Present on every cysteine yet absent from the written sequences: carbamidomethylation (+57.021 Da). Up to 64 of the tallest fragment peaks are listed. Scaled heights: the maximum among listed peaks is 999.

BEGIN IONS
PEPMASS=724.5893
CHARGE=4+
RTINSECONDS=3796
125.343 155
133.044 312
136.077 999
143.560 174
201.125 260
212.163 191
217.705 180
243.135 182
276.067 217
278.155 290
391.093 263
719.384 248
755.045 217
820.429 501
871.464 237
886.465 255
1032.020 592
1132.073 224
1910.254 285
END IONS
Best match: CDDLESLYENTKHELDITQEALMK
Match confidence: high, 90%
Alternatives: none found
Molecular formula: C122H195N31O46S2
Order not fixed by the main ion series: C1-D2, L4-E5, S6-L7, Y8-I17, Q19-L22, M23-K24
Peak assignments:
m/z 133.04: a1
m/z 136.08: imm. Y
m/z 201.13: SL internal
m/z 243.14: LE internal
m/z 276.07: b2
m/z 278.16: y2
m/z 391.09: b3
m/z 719.38: y6
m/z 755.05: y19³⁺
m/z 820.43: y7
m/z 1032.02: y17²⁺
m/z 1132.07: y19²⁺

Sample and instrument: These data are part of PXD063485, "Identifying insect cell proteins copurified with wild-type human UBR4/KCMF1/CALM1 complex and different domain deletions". The sample originates from Trichoplusia ni. Conditions of this sample: strain: High Five cells; material: purified recombinant human UBR4/KCMF1/CALM1 complex with copurified insect proteins; extract: HisTrap affinity and size-exclusion purification. Proteolysis was carried out with trypsin. Acquisition details: instrument Orbitrap Exploris 480, fragmentation HCD.